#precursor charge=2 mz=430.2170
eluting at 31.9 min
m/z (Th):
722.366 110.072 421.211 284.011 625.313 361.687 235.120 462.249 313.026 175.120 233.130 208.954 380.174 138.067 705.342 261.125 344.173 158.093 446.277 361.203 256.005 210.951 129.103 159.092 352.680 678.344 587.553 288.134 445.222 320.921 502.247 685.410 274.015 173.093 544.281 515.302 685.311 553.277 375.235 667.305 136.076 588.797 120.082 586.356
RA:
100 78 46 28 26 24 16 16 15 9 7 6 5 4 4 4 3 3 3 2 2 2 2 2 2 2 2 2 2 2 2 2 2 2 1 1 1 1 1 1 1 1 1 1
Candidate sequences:
1. HPYTWR [high, 99%]
Modifications: none
Elemental formula: C41H54N12O9
Monoisotopic mass: 858.4137 Da
Error: +6.7 ppm
Cleavages seen: 5 of 5
Source protein: Protein phosphatase methylesterase 1 (PPME1, Q9Y570)
Protein positions: 283-288
Protein's organism: Homo sapiens
Order not fixed by the main ion series: none
Marked peaks: 175.120 y1, 361.203 y2, 462.249 y3, 625.313 y4, 722.366 y5, 361.687 y5(2+), 235.120 b2, 685.311 b5, 158.093 y1-NH3, 344.173 y2-NH3, 445.222 y3-NH3, 705.342 y5-NH3, 352.680 y5-H2O(2+), 380.174 b3-H2O, 667.305 b5-H2O, 421.211 prec-H2O(2+), 233.130 int(PY-CO), 261.125 int(PY), 288.134 int(TW), 110.072 Imm-H, 136.076 Imm-Y, 159.092 Imm-W

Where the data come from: In terms of species, the sample is from Homo sapiens. Precursor fragmentation: HCD.